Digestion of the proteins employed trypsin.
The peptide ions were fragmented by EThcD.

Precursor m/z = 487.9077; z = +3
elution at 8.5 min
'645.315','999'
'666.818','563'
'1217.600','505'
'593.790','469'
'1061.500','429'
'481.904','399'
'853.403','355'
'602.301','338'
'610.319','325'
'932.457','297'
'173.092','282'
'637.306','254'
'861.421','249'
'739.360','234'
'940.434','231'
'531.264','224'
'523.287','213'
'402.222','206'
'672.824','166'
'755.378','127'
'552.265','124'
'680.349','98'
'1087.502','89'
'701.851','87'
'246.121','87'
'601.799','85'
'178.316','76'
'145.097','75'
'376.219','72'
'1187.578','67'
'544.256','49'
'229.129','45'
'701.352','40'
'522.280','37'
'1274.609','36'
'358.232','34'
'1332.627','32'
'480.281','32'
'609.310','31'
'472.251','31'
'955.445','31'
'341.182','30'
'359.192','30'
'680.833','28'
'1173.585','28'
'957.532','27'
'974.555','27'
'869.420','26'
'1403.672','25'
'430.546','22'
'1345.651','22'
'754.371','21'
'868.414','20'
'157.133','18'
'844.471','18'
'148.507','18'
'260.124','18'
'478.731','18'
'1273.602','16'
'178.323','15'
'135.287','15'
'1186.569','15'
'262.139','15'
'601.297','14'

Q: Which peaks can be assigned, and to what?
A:
262.139 → y2
755.378 → y6
869.420 → y7
478.731 → y8²⁺
552.265 → y9²⁺
601.799 → y10²⁺
645.315 → y11²⁺
430.546 → y11³⁺
680.833 → y12²⁺
246.121 → z2
402.222 → z3
531.264 → z4
602.301 → z5
739.360 → z6
853.403 → z7
940.434 → z8
1087.502 → z9
544.256 → z9²⁺
1186.569 → z10
593.790 → z10²⁺
1273.602 → z11
637.306 → z11²⁺
672.824 → z12²⁺
173.092 → b2
260.124 → b3
359.192 → b4
376.219 → c4
523.287 → c5
610.319 → c6
861.421 → c8
932.457 → c9
1061.500 → c10
1217.600 → c11
609.310 → c11²⁺
1332.627 → c12
666.818 → c12²⁺
601.297 → y5-NH3
1187.578 → z10+H
1274.609 → z11+H
1345.651 → z12+H
341.182 → b4-H2O
522.280 → c5-H
145.097 → a2
481.904 → p-H2O³⁺

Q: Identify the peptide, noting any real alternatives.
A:
  TASVFSNHAERDK (confidence 0.99)